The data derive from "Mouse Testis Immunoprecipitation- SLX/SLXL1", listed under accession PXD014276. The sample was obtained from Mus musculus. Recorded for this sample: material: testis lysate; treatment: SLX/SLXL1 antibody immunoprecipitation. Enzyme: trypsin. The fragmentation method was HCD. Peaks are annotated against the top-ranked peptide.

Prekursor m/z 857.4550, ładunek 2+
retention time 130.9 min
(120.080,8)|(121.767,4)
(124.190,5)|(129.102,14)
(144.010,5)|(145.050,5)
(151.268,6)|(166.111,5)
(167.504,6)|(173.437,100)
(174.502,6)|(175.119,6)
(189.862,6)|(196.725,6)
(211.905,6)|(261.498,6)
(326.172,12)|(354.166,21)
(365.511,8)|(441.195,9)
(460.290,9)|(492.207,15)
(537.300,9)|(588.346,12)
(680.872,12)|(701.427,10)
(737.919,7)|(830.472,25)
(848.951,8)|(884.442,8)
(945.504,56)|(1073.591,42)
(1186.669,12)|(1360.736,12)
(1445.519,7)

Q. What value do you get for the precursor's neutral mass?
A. Neutral mass = 2 × (m/z − 1.00728) = 1712.895 Da.

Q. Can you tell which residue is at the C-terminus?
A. Arginine, i.e. R.

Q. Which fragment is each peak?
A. 175.119 -> y1 +R, 460.290 -> y4 +TAL, 588.346 -> y5 +Q, 701.427 -> y6 +L, 830.472 -> y7 +E, 945.504 -> y8 +D, 1073.591 -> y9 +K, 537.300 -> y9²⁺, 1186.669 -> y10 +L, 1360.736 -> y12 +SS, 680.872 -> y12²⁺, 354.166 -> b3 +[Gln->pyro-Glu]-QEI, 441.195 -> b4 +S, 884.442 -> b8, 326.172 -> a3, 848.951 -> p-NH3²⁺

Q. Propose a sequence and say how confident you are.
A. [Gln->pyro-Glu]-QEISSLKDELQTALR
Conf.: 0.99